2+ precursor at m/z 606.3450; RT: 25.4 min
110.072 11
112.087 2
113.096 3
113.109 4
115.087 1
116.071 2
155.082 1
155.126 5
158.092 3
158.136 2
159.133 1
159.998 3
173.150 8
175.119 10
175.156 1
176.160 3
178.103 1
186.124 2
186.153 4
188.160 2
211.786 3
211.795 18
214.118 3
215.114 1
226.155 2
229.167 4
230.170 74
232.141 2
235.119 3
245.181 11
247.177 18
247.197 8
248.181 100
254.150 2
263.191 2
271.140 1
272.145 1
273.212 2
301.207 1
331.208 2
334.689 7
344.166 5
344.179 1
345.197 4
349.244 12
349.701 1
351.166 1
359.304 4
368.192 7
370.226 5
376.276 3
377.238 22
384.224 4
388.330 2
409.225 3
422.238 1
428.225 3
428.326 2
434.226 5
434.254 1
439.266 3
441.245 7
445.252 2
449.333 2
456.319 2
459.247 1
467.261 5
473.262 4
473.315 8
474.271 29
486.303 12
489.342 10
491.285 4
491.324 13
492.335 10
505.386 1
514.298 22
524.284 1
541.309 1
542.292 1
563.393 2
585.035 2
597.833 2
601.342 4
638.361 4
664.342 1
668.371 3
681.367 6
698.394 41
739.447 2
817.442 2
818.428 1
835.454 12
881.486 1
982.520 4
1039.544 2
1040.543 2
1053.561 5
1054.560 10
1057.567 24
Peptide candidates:
#1 (+229.16)-FHPGVNVGR: 99%
Molecular formula: C52[13C]4H87N16[15N]O13
Calculated mass: 1210.6774 Da
Precursor error: -1.6 ppm
Cleavages seen: 8 of 8
Organism: Synechococcus elongatus
Observed mass: 1210.675 Da
Residues the ladder does not order: none
Explained peaks:
  110.07 Imm-H
  112.09 Imm-R-NH3
  158.09 y1-NH3
  175.12 y1
  215.11 y2-NH3
  230.17 tag ion
  232.14 y2
  254.15 internal PGV
  271.14 internal GVN
  331.21 y3
  334.69 b4++
  349.24 a1
  349.70 y7++
  368.19 internal PGVN
  377.24 b1
  384.22 b5++
  428.23 y4-NH3
  441.25 b6++
  445.25 y4
  467.26 internal PGVNV
  486.30 a2
  514.30 b2
  524.28 internal PGVNVG
  597.83 precursor-NH3++
  601.34 y6
  668.37 b4
  681.37 y7-NH3
  698.39 y7
  818.43 y8-NH3
  835.45 y8
  881.49 b6

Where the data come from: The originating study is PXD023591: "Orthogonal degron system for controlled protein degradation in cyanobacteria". The sample under study is from Synechococcus elongatus PCC 7942 = FACHB-805. Sample details: strain: PCC 7942; method: TMT labelling, nanoLC-MS/MS Q Exactive HF-X, HCD DDA; mixed conditions: uninduced, 2 h induced, 4 h induced degron system (3 replicates each). The protease here was trypsin.